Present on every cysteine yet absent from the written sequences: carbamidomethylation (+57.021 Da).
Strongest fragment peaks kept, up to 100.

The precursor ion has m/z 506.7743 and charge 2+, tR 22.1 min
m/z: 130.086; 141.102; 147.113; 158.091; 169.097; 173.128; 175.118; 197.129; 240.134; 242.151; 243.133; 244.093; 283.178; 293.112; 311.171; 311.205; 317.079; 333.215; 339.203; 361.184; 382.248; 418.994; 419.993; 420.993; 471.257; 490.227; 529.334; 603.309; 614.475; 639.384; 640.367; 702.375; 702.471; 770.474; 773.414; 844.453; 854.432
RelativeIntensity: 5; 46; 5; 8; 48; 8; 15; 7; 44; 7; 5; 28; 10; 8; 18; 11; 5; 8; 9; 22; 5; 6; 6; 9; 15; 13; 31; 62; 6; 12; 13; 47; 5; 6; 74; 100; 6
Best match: APAAVIEGER - 99%
Mods: none; Elemental formula: C43H73N13O15; Theoretical neutral mass: 1011.5349 Da; Intensity explained: 74%; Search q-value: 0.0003; Measured neutral mass: 1011.534 Da
Peak annotations: 141.102: a(2), 158.091: y(1)-NH3, 169.097: b(2), 175.118: y(1), 240.134: b(3), 242.151: int(AAV), 243.133: int(IE), 283.178: a(4), 311.171: b(4), 339.203: int(PAAV), 361.184: y(3), 471.257: y(9) 2+, 490.227: y(4), 603.309: y(5), 702.375: y(6), 773.414: y(7), 844.453: y(8)

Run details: For digestion, trypsin was used. Which instrument and fragmentation? Q Exactive HF and HCD.